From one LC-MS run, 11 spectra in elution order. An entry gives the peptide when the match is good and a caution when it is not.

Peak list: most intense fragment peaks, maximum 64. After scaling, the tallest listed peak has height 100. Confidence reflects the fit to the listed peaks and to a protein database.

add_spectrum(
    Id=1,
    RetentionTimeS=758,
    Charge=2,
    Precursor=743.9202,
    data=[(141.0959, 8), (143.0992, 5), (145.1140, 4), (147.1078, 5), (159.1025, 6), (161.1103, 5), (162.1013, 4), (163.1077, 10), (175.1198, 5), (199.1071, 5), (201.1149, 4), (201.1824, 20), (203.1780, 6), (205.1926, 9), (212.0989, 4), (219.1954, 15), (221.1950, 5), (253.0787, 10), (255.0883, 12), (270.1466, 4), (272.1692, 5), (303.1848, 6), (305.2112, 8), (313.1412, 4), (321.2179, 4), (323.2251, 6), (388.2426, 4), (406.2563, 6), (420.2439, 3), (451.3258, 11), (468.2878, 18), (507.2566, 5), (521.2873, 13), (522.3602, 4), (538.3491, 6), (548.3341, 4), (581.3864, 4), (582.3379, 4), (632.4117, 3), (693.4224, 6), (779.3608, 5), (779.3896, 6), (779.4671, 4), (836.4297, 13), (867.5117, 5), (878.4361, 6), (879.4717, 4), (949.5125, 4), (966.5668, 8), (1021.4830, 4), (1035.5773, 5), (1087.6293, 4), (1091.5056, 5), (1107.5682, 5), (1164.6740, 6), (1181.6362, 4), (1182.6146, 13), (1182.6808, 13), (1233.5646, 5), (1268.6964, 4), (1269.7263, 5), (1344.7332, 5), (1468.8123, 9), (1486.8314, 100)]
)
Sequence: [iTRAQ8plex]-TDSIDLSK[iTRAQ8plex]
Confidence: 0.90
Alternatives: none found
Peak assignments: cleaved tag (305.2112) | b1 (406.2563) | b2 (521.2873) | y2 (538.3491) | b5 (836.4297) | b6 (949.5125) | y6 (966.5668)

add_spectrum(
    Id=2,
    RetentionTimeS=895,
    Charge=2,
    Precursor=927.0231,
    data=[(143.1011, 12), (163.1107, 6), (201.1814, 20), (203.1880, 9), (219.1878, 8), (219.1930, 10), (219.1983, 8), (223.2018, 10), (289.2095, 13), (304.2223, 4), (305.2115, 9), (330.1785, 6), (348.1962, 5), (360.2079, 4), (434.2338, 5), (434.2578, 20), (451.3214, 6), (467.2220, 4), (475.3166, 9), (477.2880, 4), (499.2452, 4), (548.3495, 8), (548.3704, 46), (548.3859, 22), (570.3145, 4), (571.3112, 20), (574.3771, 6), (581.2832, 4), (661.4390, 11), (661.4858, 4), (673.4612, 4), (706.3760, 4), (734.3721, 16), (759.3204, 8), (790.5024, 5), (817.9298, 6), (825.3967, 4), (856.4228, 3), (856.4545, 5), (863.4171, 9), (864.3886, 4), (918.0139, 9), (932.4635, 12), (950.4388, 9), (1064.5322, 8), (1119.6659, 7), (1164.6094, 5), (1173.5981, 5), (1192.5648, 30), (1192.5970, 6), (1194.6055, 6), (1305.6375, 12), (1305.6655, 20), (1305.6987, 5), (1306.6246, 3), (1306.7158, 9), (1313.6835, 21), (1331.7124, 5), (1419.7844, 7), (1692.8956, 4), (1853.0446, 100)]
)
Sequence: [iTRAQ8plex]-EHYESIEIPK[iTRAQ8plex]
Confidence: 0.99
Alternatives: none found
Peak assignments: cleaved tag (305.2115) | b1 (434.2578) | y1 (451.3214) | y2 (548.3704) | b2 (571.3112) | a3 (706.3760) | b3 (734.3721) | y4 (790.5024) | b4 (863.4171) | precursor-H2O++ (918.0139) | b5 (950.4388) | y7 (1119.6659) | b7 (1192.5648) | b8 (1305.6655) | y9 (1419.7844)

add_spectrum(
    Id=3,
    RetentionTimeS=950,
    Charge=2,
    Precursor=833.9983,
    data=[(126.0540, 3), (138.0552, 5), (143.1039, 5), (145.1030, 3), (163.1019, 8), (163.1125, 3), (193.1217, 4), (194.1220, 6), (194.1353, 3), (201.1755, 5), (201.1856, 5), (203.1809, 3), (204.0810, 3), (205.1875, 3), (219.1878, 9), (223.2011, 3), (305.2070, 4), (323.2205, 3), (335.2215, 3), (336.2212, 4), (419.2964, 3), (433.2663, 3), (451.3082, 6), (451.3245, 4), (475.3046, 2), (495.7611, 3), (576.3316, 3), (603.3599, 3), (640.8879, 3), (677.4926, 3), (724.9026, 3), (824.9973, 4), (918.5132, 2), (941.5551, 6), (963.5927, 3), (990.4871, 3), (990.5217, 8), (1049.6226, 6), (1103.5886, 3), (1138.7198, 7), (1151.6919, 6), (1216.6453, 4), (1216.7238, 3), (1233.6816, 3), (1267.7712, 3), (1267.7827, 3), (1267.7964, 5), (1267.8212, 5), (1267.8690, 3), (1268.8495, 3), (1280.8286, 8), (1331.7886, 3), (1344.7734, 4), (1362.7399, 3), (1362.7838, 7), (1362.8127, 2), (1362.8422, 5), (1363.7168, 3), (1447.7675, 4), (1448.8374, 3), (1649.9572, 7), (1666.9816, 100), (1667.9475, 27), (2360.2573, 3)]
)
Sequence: [iTRAQ8plex]-RDEGIDLLK[iTRAQ8plex]
Confidence: 0.90
Alternatives: none found
Peak assignments: y1 (451.3245) | b6++ (495.7611) | b2 (576.3316) | y3 (677.4926) | precursor-H2O++ (824.9973) | b6 (990.5217) | b7 (1103.5886)

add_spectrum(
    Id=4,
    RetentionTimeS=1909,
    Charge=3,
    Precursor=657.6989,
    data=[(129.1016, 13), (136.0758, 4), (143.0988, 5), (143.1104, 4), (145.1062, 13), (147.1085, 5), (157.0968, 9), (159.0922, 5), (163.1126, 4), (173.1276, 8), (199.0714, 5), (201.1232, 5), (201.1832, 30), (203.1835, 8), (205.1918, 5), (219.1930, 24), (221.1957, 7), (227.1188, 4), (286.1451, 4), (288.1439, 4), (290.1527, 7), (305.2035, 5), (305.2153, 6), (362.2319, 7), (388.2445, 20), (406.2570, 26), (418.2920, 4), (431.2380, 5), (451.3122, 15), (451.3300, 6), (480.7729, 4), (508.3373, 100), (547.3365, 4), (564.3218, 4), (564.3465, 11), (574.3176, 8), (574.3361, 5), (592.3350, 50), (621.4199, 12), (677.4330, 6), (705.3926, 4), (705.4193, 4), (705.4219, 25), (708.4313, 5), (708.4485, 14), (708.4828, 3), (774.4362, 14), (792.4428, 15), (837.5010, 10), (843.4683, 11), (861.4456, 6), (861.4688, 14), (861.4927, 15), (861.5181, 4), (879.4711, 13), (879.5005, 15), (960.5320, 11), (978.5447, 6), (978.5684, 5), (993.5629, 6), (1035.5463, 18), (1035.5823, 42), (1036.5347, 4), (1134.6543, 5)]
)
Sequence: [iTRAQ8plex]-TWISSVGVESIGK[iTRAQ8plex]
Confidence: 0.99
Alternatives: none found
Peak assignments: internal VG-CO (129.1016) | internal VG (157.0968) | immonium W (159.0922) | internal IS-CO (173.1276) | internal IS (201.1232) | b1 (406.2570) | y1 (451.3122) | y2 (508.3373) | a2 (564.3465) | b2-H2O (574.3361) | b2 (592.3350) | y3 (621.4199) | a3 (677.4330) | b3 (705.4219) | y4 (708.4485) | b4-H2O (774.4362) | b4 (792.4428) | y5 (837.5010) | b5-H2O (861.4688) | b5 (879.5005) | b6-H2O (960.5320) | b6 (978.5447) | y7 (993.5629) | b7 (1035.5823) | b8 (1134.6543)

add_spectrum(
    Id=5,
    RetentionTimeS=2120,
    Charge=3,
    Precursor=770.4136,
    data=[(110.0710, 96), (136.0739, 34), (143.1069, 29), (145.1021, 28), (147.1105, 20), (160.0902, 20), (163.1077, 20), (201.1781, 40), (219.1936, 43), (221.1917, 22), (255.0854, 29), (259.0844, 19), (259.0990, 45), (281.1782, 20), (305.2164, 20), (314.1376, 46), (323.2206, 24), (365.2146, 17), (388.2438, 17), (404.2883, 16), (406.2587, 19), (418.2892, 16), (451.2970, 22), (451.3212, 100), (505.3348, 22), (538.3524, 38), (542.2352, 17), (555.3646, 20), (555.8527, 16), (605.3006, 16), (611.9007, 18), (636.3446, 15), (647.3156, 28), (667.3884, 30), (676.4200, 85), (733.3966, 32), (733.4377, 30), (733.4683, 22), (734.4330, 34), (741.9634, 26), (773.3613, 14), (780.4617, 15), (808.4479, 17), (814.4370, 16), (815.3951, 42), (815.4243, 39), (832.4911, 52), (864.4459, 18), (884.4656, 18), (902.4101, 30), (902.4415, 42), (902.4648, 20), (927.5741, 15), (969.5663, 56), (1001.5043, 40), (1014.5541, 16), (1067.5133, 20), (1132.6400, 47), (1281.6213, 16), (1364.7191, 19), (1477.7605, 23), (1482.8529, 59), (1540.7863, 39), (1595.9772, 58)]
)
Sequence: [iTRAQ8plex]-TVIDVHYYSLFESK[iTRAQ8plex]
Confidence: 0.99
Alternatives: none found
Peak assignments: immonium H (110.0710) | immonium Y (136.0739) | b1 (406.2587) | y1 (451.3212) | b2 (505.3348) | y2 (538.3524) | y3 (667.3884) | b4 (733.4377) | b6 (969.5663) | b7 (1132.6400) | b9-H2O (1364.7191) | y9 (1477.7605)

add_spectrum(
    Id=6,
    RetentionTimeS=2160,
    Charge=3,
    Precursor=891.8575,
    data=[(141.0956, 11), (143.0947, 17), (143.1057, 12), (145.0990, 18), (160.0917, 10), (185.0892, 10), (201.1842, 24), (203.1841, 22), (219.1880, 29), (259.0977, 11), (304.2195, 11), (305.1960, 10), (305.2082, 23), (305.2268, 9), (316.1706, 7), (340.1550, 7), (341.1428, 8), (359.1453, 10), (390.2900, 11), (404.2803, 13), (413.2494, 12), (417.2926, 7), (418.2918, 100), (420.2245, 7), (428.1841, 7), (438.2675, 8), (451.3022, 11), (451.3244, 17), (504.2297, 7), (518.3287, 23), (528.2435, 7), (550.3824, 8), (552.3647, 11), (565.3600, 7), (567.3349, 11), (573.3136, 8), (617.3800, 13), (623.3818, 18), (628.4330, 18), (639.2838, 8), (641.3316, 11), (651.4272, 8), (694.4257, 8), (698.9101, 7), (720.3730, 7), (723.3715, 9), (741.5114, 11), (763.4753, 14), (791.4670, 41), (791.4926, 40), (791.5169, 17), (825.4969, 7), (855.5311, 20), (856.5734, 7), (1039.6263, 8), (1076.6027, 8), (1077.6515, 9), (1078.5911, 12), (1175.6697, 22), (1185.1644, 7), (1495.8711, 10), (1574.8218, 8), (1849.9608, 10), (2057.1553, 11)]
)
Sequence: [iTRAQ8plex]-VNVHALVVDELRPAEYLK[iTRAQ8plex]
Confidence: 0.90
Alternatives: none found
Peak assignments: b1 (404.2803) | b5++ (413.2494) | y1 (451.3244) | b2 (518.3287) | b9-H2O++ (617.3800) | b5 (825.4969) | y15 (2057.1553)

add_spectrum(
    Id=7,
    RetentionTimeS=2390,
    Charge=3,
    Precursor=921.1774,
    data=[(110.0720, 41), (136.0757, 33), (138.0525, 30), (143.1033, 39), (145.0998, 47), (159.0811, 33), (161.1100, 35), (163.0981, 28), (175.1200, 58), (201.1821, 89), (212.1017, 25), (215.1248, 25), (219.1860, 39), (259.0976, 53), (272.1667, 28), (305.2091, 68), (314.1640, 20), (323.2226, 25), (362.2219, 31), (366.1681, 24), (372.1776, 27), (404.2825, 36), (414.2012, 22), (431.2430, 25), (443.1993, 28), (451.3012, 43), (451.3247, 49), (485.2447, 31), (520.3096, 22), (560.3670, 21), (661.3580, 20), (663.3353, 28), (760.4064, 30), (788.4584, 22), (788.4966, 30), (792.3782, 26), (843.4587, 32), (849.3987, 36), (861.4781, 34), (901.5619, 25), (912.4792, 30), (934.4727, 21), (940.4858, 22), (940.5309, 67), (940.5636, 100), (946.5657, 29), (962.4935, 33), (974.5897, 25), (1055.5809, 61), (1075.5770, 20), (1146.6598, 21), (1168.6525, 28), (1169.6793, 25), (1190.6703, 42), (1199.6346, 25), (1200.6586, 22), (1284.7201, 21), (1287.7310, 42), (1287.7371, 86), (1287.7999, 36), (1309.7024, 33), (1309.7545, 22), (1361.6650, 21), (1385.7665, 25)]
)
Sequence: [iTRAQ8plex]-GWDEGILGGDGIPPMLQGGK[iTRAQ8plex]R
Confidence: 0.90
Alternatives: none found
Peak assignments: y1 (175.1200) | a2 (520.3096) | b3 (663.3353) | b4 (792.3782) | b5 (849.3987) | b6 (962.4935) | b7 (1075.5770) | y20++ (1200.6586) | y9 (1287.7371) | b11 (1361.6650)

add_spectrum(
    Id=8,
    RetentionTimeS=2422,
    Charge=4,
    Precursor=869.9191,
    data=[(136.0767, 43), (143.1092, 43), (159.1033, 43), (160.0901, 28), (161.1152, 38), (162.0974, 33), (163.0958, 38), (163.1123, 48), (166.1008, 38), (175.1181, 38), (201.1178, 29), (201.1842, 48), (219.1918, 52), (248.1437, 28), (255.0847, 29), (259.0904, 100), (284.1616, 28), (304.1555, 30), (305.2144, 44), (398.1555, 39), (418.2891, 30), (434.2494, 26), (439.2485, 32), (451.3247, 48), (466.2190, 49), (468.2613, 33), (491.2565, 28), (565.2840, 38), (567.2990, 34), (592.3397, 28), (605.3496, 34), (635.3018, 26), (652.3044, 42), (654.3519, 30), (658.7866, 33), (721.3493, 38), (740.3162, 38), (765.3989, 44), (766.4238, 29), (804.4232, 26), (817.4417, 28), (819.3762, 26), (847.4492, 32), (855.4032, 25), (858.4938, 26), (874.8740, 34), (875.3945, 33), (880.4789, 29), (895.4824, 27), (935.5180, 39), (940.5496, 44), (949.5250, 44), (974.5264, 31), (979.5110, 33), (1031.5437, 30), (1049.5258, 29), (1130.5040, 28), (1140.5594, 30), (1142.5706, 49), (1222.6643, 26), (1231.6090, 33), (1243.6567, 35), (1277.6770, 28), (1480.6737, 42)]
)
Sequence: [iTRAQ8plex]-YHSHDGEEGYPGDITVTATYTLISGTTMR
Confidence: 0.90
Alternatives: none found
Peak assignments: immonium Y (136.0767) | y1 (175.1181) | y5 (565.2840) | y6 (652.3044) | b9++ (658.7866) | b10++ (740.3162) | y7 (765.3989) | b13++ (874.8740) | y9 (979.5110) | b7 (1130.5040) | y10 (1142.5706) | y11 (1243.6567)

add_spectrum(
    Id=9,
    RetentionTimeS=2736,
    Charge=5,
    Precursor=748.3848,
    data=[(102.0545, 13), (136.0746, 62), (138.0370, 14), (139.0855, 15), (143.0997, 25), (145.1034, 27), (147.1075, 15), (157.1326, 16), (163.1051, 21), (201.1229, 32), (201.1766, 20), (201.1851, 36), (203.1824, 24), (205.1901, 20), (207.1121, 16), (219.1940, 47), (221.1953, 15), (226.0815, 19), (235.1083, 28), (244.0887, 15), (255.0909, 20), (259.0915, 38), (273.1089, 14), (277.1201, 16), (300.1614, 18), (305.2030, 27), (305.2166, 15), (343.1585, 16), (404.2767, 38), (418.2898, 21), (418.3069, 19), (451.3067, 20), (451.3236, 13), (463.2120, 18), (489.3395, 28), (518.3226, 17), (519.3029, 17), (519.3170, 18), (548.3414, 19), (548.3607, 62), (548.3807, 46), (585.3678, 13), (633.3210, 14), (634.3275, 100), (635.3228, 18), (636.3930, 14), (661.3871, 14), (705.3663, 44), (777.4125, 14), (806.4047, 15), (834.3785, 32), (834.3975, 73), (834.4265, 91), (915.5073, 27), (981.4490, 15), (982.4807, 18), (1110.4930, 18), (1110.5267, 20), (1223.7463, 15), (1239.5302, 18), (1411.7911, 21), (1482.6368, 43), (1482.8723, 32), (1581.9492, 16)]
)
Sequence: [iTRAQ8plex]-VDDAEFEENEVYAIDIVASTGEGK[iTRAQ8plex]PK[iTRAQ8plex]
Confidence: 0.90
Alternatives: none found
Peak assignments: immonium E (102.0545) | immonium Y (136.0746) | internal NEV (343.1585) | b1 (404.2767) | y1 (451.3236) | b2 (519.3029) | y2 (548.3807) | b3 (634.3275) | b4 (705.3663) | b5 (834.4265) | b7 (1110.5267) | y6 (1223.7463) | b10 (1482.6368) | y9 (1482.8723) | y10 (1581.9492)

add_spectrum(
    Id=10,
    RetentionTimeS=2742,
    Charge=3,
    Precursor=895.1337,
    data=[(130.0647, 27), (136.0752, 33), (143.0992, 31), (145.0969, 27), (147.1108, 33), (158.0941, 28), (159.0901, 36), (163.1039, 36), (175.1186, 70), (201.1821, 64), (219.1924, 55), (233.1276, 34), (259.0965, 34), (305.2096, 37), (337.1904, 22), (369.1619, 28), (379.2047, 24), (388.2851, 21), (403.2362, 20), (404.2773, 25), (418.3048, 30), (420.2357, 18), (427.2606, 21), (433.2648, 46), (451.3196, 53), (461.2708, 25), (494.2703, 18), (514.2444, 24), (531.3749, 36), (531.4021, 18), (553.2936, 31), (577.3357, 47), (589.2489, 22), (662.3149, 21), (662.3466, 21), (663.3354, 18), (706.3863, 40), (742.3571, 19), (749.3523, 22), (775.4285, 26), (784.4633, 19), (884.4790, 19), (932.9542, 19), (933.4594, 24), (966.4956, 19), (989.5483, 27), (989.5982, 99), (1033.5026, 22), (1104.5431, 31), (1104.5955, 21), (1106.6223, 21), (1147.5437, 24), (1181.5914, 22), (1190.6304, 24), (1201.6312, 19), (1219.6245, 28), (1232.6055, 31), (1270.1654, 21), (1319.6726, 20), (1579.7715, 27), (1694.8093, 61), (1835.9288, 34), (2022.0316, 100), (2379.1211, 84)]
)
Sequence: [iTRAQ8plex]-QNDWTRPYVDDGLIEVVGFR
Confidence: 0.99
Alternatives: none found
Peak assignments: immonium Y (136.0752) | y1-NH3 (158.0941) | immonium W (159.0901) | y1 (175.1186) | cleaved tag (305.2096) | y3 (379.2047) | b1 (433.2648) | b6++ (553.2936) | y5 (577.3357) | b3 (662.3466) | y6 (706.3863) | b13++ (932.9542) | b13++ iso1 (933.4594) | y10 (1104.5955) | b18++ (1181.5914) | y11-H2O (1201.6312) | y11 (1219.6245) | b10 (1579.7715) | b11 (1694.8093) | y16 (1835.9288) | y17 (2022.0316)

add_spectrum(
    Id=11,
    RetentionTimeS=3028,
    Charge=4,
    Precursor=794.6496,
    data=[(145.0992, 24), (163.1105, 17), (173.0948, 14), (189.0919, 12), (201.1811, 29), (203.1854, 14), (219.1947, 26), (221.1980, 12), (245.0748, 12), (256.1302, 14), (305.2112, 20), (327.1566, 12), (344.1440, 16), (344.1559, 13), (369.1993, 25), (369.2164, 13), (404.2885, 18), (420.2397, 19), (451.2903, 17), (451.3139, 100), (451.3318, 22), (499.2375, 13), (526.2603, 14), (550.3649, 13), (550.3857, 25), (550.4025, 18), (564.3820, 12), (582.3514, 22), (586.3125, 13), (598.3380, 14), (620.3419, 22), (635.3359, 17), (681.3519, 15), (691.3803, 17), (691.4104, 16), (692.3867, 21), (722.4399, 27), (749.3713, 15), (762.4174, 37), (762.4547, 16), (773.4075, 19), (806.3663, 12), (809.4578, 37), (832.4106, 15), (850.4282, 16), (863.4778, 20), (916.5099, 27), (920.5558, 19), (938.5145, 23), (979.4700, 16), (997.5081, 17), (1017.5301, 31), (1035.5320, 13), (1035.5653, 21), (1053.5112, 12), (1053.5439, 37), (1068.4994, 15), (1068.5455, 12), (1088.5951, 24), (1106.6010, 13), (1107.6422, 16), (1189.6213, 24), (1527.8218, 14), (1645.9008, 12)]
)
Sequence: [iTRAQ8plex]-DSQNTFAMLTTFNEVDM[Oxidation]TNLMK[iTRAQ8plex]
Confidence: 0.45
Alternatives: [iTRAQ8plex]-DSQNTFAM[Oxidation]LTTFNEVDMTNLMK[iTRAQ8plex], 0.40; [iTRAQ8plex]-DSQNTFAMLTTFNEVDMTNLM[Oxidation]K[iTRAQ8plex], 0.05
The peaks do not settle the modification site.
Peak assignments for the first candidate: cleaved tag (305.2112) | b1 (420.2397) | y1 (451.3139) | y2 (582.3514) | b3 (635.3359) | b4 (749.3713) | b5-H2O (832.4106) | b5 (850.4282) | b6-H2O (979.4700) | b6 (997.5081) | b7 (1068.5455)

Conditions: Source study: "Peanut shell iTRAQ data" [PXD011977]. The sample is from Arachis hypogaea. Conditions of this sample: run type: fraction series; material: shell; extract: high-pH reversed-phase peptide fraction; itraq channels: mixed treatment conditions. The proteins underwent trypsin digestion. Spectrometer: TripleTOF 5600.